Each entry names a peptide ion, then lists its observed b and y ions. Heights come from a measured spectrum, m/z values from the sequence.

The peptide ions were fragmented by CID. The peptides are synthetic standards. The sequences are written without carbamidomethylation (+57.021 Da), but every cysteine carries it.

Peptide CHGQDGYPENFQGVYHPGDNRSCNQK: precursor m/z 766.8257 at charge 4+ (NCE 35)
242.092=1 <b4^2+>
275.126=1 <y4^2+>
275.171=1 <y2>
298.097=5 <b2>
299.606=2 <b5^2+>
328.116=1 <b6^2+>
341.154=10 <y8^3+>
355.118=3 <b3>
360.161=1 <y9^3+>
389.214=2 <y3>
392.512=2 <y10^3+>
409.648=3 <b7^2+>
438.199=2 <y11^3+>
453.714=22 <y7^2+>
458.174=5 <b8^2+>
483.177=4 <b4>
492.553=1 <y12^3+>
511.228=4 <y8^2+>
522.696=5 <b9^2+>
544.583=6 <y14^3+>
549.245=3 <y4>
579.717=9 <b10^2+>
587.269=8 <y15^3+>
588.265=26 <y10^2+>
598.204=9 <b5>
636.277=17 <y5>
636.292=17 <y16^3+>
653.251=30 <b11^2+>
655.225=9 <b6>
656.794=30 <y11^2+>
674.306=18 <y17^3+>
681.952=12 <b18^3+>
717.281=28 <b12^2+>
717.320=28 <y18^3+>
720.294=19 <b19^3+>
738.326=73 <y12^2+>
745.791=28 <b13^2+>
749.671=100 <y19^3+>
758.308=49 <b20^3+>
787.860=10 <y13^2+>
795.326=8 <b14^2+>
810.342=2 <b21^3+>
816.371=94 <y14^2+>
818.289=69 <b7>
823.033=14 <y21^3+>
839.353=7 <b22^3+>
876.857=6 <b15^2+>
880.400=44 <y15^2+>
892.696=6 <b23^3+>
904.061=9 <y23^3+>
906.421=8 <y7>
915.341=4 <b8>
923.069=31 <y24^3+>
930.710=6 <b24^3+>
945.387=27 <b16^2+>
953.934=28 <y16^2+>
968.755=1 <y25^3+>
973.397=4 <b25^3+>
1022.424=5 <b18^2+>
1044.384=13 <b9>
1075.477=11 <y18^2+>
1078.469=4 <y9>
1079.937=10 <b19^2+>
1124.003=12 <y19^2+>
1136.959=1 <b20^2+>
1158.427=8 <b10>
1175.522=4 <y10>
1215.009=1 <b21^2+>
1234.046=1 <y21^2+>
1258.525=1 <b22^2+>
1305.495=5 <b11>
1312.581=1 <y11>
1459.591=1 <b25^2+>
1490.575=1 <b13>
1752.707=1 <b15>
1759.793=1 <y15>

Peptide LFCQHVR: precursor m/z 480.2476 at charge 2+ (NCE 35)
175.119=12 <y1>
261.160=14 <b2>
270.156=1 <y4^2+>
274.187=16 <y2>
343.658=1 <b5^2+>
350.171=55 <y5^2+>
393.192=2 <b6^2+>
411.246=19 <y3>
421.190=10 <b3>
423.706=61 <y6^2+>
539.305=25 <y4>
549.249=2 <b4>
686.308=12 <b5>
699.336=100 <y5>
785.376=22 <b6>
846.404=7 <y6>

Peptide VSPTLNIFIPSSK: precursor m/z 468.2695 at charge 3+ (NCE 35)
147.113=2 <y1>
161.092=1 <y3^2+>
187.108=15 <b2>
209.618=15 <y4^2+>
234.145=1 <y2>
266.160=9 <y5^2+>
284.160=2 <b3>
321.177=3 <y3>
339.695=17 <y6^2+>
385.208=3 <b4>
396.237=13 <y7^2+>
418.230=100 <y4>
453.258=18 <y8^2+>
498.292=5 <b5>
509.800=1 <y9^2+>
531.314=48 <y5>
560.324=2 <y10^2+>
608.850=83 <y11^2+>
612.335=45 <b6>
652.366=4 <y12^2+>
678.382=57 <y6>
725.419=24 <b7>
791.466=4 <y7>
872.488=20 <b8>
905.509=1 <y8>
985.572=4 <b9>
1018.593=1 <y9>
1082.625=1 <b10>

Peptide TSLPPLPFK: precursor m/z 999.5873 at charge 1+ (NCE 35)
294.181=1 <y2>
302.171=1 <b3>
391.234=20 <y3>
399.224=1 <b4>
496.277=1 <b5>
504.318=2 <y4>
601.371=7 <y5>
609.361=9 <b6>
698.424=100 <y6>
706.413=1 <b7>
811.508=14 <y7>
853.482=4 <b8>
898.540=2 <y8>

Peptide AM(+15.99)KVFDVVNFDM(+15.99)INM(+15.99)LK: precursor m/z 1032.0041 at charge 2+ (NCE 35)
347.175=5 <b3>
407.232=6 <y3>
446.243=24 <b4>
510.763=3 <b9^2+>
521.275=26 <y4>
522.249=8 <y8^2+>
584.297=3 <b10^2+>
593.312=17 <b5>
628.804=7 <y10^2+>
634.359=3 <y5>
678.339=4 <y11^2+>
708.339=46 <b6>
715.328=1 <b12^2+>
735.852=16 <y12^2+>
781.395=46 <y6>
807.407=34 <b7>
896.422=43 <y7>
906.475=47 <b8>
958.951=24 <b16^2+>
996.486=26 <y16^2+>
1020.518=21 <b9>
1043.490=13 <y8>
1157.533=100 <y9>
1167.587=14 <b10>
1256.601=63 <y10>
1282.614=19 <b11>
1355.670=30 <y11>
1429.649=8 <b12>
1470.697=30 <y12>
1542.733=8 <b13>
1617.765=30 <y13>
1656.776=2 <b14>
1716.833=6 <y14>
1803.811=3 <b15>

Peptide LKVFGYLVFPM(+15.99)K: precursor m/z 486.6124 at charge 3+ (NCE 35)
147.113=1 <y1>
171.131=1 <b3^2+>
196.104=1 <y3^2+>
242.186=6 <b2>
244.665=1 <b4^2+>
269.638=16 <y4^2+>
273.176=1 <b5^2+>
294.148=1 <y2>
319.173=30 <y5^2+>
354.708=5 <b6^2+>
375.715=12 <y6^2+>
391.201=51 <y3>
411.250=58 <b7^2+>
457.246=2 <y7^2+>
460.784=50 <b8^2+>
534.318=14 <b9^2+>
538.269=100 <y4>
545.345=1 <b5>
559.291=1 <y9^2+>
582.844=1 <b10^2+>
608.825=4 <y10^2+>
637.338=69 <y5>
656.362=11 <b11^2+>
672.873=2 <y11^2+>
708.408=23 <b6>
750.422=6 <y6>
821.492=32 <b7>
913.485=1 <y7>
920.560=10 <b8>
970.507=1 <y8>
1067.629=1 <b9>
1117.575=1 <y9>

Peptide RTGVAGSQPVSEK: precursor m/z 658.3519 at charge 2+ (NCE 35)
258.156=7 <b2>
271.656=1 <b6^2+>
276.155=6 <y2>
315.172=2 <b7^2+>
315.178=2 <b3>
344.187=1 <y6^2+>
363.187=29 <y3>
414.246=8 <b4>
416.214=1 <y8^2+>
427.728=7 <b9^2+>
462.256=1 <y4>
477.262=4 <b10^2+>
485.283=7 <b5>
520.778=4 <b11^2+>
529.777=1 <y11^2+>
542.305=6 <b6>
559.309=58 <y5>
580.301=1 <y12^2+>
585.299=2 <b12^2+>
629.337=9 <b7>
687.367=2 <y6>
757.395=100 <b8>
774.399=2 <y7>
831.421=6 <y8>
854.448=3 <b9>
902.458=5 <y9>
953.516=66 <b10>
1001.526=1 <y10>
1040.548=24 <b11>
1058.548=2 <y11>
1159.595=5 <y12>
1169.591=31 <b12>

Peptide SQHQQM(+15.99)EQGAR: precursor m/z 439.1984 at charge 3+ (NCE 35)
152.092=1 <y3^2+>
175.119=5 <y1>
216.098=12 <b2>
216.122=12 <y4^2+>
241.111=3 <b4^2+>
246.156=3 <y2>
280.643=2 <y5^2+>
303.178=61 <y3>
305.141=5 <b5^2+>
353.157=11 <b3>
354.161=19 <y6^2+>
378.658=33 <b6^2+>
418.190=100 <y7^2+>
431.236=64 <y4>
443.180=10 <b7^2+>
481.215=12 <b4>
482.219=4 <y8^2+>
507.209=37 <b8^2+>
535.720=6 <b9^2+>
550.749=23 <y9^2+>
560.279=39 <y5>
609.274=19 <b5>
614.778=1 <y10^2+>
707.314=12 <y6>
756.309=4 <b6>
835.373=1 <y7>
885.352=2 <b7>

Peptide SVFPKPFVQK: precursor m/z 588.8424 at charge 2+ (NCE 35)
187.108=4 <b2>
275.171=2 <y2>
280.166=1 <b5^2+>
309.684=1 <y5^2+>
334.176=6 <b3>
373.732=9 <y6^2+>
374.240=4 <y3>
402.226=2 <b7^2+>
422.258=24 <y7^2+>
431.229=2 <b4>
495.792=100 <y8^2+>
515.790=4 <b9^2+>
521.308=2 <y4>
545.326=8 <y9^2+>
559.324=11 <b5>
618.361=21 <y5>
656.377=1 <b6>
746.456=5 <y6>
803.445=2 <b7>
843.509=48 <y7>
902.513=4 <b8>
990.577=9 <y8>
1030.572=9 <b9>
1089.646=1 <y9>

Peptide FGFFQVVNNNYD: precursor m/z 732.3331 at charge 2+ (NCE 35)
297.108=4 <y2>
352.166=2 <b3>
499.234=7 <b4>
525.194=9 <y4>
627.293=27 <b5>
639.237=81 <y5>
726.361=3 <b6>
738.305=6 <y6>
825.429=100 <b7>
837.374=23 <y7>
939.472=6 <b8>
965.432=13 <y8>
1112.501=2 <y9>
1167.558=13 <b10>

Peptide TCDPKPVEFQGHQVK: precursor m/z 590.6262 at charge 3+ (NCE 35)
246.181=3 <y2>
256.153=1 <y4^2+>
262.086=10 <b2>
284.664=2 <y5^2+>
348.693=1 <y6^2+>
350.160=1 <b6^2+>
374.240=5 <y3>
377.113=24 <b3>
399.694=1 <b7^2+>
422.227=15 <y7^2+>
464.216=4 <b8^2+>
474.165=2 <b4>
486.749=2 <y8^2+>
511.299=6 <y4>
537.750=6 <b9^2+>
568.320=28 <y5>
601.779=1 <b10^2+>
602.260=1 <b5>
648.857=5 <y11^2+>
696.379=7 <y6>
697.383=100 <y12^2+>
698.819=11 <b12^2+>
754.896=40 <y13^2+>
762.849=12 <b13^2+>
798.381=6 <b7>
812.383=33 <b14^2+>
834.912=6 <y14^2+>
843.447=8 <y7>
927.424=17 <b8>
972.490=3 <y8>
1071.558=1 <y9>
1074.492=2 <b9>
1168.611=8 <y10>
1202.551=1 <b10>
1259.573=1 <b11>

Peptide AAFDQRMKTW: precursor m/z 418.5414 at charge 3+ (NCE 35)
143.081=7 <b2>
205.097=1 <y1>
290.150=1 <b3>
306.145=1 <y2>
345.172=1 <b6^2+>
361.194=1 <y5^2+>
405.177=7 <b4>
425.224=15 <y6^2+>
434.240=1 <y3>
474.740=1 <b8^2+>
482.737=8 <y7^2+>
525.263=2 <b9^2+>
533.235=1 <b5>
556.271=100 <y8^2+>
565.280=1 <y4>
591.790=8 <y9^2+>
689.337=1 <b6>
721.381=1 <y5>
820.377=1 <b7>

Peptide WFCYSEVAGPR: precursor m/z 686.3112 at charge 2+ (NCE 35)
250.153=1 <y5^2+>
272.172=9 <y2>
329.193=34 <y3>
334.155=18 <b2>
358.190=1 <y7^2+>
400.230=28 <y4>
439.722=1 <y8^2+>
494.186=22 <b3>
499.299=17 <y5>
519.737=13 <y9^2+>
593.271=5 <y10^2+>
628.341=13 <y6>
657.249=7 <b4>
715.373=31 <y7>
744.281=2 <b5>
873.324=3 <b6>
878.437=48 <y8>
972.392=7 <b7>
1038.467=100 <y9>
1043.429=16 <b8>
1100.451=5 <b9>
1185.536=6 <y10>
1197.503=1 <b10>